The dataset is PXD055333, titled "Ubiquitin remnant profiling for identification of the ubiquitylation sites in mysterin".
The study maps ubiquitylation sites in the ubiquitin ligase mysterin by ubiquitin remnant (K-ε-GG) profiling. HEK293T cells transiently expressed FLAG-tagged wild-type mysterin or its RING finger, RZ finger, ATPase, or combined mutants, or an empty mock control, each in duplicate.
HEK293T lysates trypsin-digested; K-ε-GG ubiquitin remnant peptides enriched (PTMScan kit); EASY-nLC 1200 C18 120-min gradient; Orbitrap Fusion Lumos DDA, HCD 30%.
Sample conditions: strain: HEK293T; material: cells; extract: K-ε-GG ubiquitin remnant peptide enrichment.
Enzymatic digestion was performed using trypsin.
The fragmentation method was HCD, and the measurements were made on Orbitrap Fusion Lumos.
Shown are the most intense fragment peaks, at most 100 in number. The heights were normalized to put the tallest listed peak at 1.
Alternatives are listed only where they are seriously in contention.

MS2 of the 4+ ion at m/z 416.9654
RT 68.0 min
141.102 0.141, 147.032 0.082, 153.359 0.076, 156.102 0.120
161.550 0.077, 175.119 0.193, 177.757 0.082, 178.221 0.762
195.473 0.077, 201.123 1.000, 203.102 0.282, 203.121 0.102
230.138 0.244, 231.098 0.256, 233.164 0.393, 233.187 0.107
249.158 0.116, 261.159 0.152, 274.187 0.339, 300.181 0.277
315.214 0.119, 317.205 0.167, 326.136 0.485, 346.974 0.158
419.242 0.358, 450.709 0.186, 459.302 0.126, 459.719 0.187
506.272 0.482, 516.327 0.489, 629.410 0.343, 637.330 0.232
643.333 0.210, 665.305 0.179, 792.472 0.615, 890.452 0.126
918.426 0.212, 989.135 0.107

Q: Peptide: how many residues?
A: It contains 13 residues.

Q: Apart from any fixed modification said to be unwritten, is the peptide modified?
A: Yes, it has a diglycine remnant of ubiquitin on K4.

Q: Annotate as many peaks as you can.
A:
175.119	y1
233.164	a2
261.159	b2
419.242	y3
450.709	y8-H2O²⁺
459.719	y8²⁺
506.272	y4
637.330	y10²⁺
643.333	y5
918.426	y8

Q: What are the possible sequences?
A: LFMK[GG]LGSMHSPFR
Confidence: 99%

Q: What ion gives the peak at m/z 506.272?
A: That's y4 at m/z 506.272, in other words the last 4 residues (SPFR), charge 1+.

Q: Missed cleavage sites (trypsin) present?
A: None.

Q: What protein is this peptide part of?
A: Chitobiosyldiphosphodolichol beta-mannosyltransferase (ALG1, Q9BT22), residues 233 to 245.

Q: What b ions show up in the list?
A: b2.